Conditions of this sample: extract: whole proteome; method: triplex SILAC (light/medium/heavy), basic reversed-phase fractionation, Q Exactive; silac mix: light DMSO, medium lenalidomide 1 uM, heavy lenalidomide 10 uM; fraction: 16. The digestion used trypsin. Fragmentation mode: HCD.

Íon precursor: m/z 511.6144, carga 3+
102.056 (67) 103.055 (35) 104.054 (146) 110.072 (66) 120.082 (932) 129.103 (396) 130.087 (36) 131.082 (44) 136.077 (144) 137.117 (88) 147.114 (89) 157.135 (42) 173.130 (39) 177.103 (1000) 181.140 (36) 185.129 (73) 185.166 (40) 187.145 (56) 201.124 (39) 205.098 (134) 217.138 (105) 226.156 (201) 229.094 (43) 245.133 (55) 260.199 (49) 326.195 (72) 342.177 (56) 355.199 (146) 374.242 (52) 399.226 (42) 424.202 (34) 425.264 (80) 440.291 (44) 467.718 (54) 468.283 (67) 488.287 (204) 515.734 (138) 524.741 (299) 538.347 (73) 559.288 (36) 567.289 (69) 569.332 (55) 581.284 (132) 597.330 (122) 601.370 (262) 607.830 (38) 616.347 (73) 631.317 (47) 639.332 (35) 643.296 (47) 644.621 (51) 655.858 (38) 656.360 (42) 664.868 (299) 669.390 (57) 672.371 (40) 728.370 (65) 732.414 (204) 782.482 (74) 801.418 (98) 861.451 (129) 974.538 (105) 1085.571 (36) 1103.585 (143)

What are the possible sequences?
GFPKEIEMLNNLK (0.99)

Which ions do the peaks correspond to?
102.056 Imm-E, 104.054 Imm-M, 120.082 Imm-F, 129.103 y1-18, 130.087 y1-17, 147.114 y1, 177.103 a2, 205.098 b2, 217.138 internal ML-28, 226.156 internal PK, 229.094 internal NN, 245.133 internal ML, 260.199 y2, 342.177 internal LNN, 355.199 internal PKE, 374.242 y3, 468.283 internal PKEI, 488.287 y4, 559.288 b5, 597.330 internal PKEIE, 601.370 y5, 607.830 y10-17^2, 616.347 y10^2, 655.858 y11-18^2, 656.360 y11-17^2, 664.868 y11^2, 672.371 b6, 728.370 internal PKEIEM, 732.414 y6, 801.418 b7, 861.451 y7, 974.538 y8, 1085.571 y9-18, 1103.585 y9

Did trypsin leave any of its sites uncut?
Number missed: 1, directly after K4.

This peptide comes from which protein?
Dedicator of cytokinesis protein 2 (DOCK2, Q92608), residues 265 to 277.

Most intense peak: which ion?
Ion a2 is the peak at m/z 177.103: the first 2 residues (GF), charge 1+, minus CO.